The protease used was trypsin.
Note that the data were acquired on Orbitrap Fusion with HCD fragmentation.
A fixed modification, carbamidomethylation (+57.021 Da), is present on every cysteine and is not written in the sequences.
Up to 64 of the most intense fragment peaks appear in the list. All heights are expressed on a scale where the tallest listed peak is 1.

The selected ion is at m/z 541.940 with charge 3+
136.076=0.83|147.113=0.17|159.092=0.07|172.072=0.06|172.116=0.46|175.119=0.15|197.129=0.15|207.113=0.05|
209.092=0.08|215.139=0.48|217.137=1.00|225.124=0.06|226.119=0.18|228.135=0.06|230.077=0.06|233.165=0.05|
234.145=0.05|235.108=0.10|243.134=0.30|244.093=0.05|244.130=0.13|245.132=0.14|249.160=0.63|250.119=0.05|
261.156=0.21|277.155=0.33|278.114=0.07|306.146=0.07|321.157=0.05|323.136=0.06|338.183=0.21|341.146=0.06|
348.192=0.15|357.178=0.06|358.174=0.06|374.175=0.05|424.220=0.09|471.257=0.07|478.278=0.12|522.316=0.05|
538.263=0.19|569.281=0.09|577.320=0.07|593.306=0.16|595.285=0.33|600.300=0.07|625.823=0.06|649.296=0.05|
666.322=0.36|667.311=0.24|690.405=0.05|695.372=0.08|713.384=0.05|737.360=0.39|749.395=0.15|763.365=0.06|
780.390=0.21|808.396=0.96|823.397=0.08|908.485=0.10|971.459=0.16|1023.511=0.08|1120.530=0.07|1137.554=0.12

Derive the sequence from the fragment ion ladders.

Since the precursor at m/z 541.940 has charge 3+, its neutral mass is 1622.798 Da.

y ladder, starting at 19.018 for water plus a proton, read from the C-terminus:
y1 147.113: +128.095 = K
y2 261.156: +114.043 = N
y3 424.220: +163.064 = Y
y4 538.263: +114.043 = N
y5 667.311: +129.048 = E
y6 780.390: +113.079 = L/I
y7 908.485: +128.095 = K
y8 1023.511: +115.026 = D
y9 1137.554: +114.043 = N
Subtract the last y ion from the whole peptide (MH+): 486.25 = a stretch of undetermined residues

Reading the b ions from the N-terminus, with a proton (1.007) as the start:
b2 245.132: +244.125 = possibly F + P, or L/I + M
b3 374.175: +129.043 = E

The complement of y 1137.554 lies 113.08 from b 374.175: L/I

The steps fix [244.125]ELNDKLENYNK, where a mass stands for residues that they leave open. L is written for L/I.

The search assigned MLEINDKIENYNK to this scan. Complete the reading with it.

Gap 244.125 -> ML (244.125)
Whole peptide: calculated 1622.797 Da, measured 1622.798.

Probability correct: 0.99
Matched peaks: Imm-Y (136.076); y1 (147.113); a2 (217.137); y2-NH3 (244.130); b2 (245.132); y2 (261.156); internal EIN (357.178); internal NDK (358.174); b3 (374.175); y3 (424.220); internal INDK (471.257); y4 (538.263); y9 2+ (569.281); y10 2+ (625.823); y5-H2O (649.296); y5 (667.311); y6-NH3 (763.365); y6 (780.390); y7 (908.485); y8 (1023.511); y9-NH3 (1120.530); y9 (1137.554)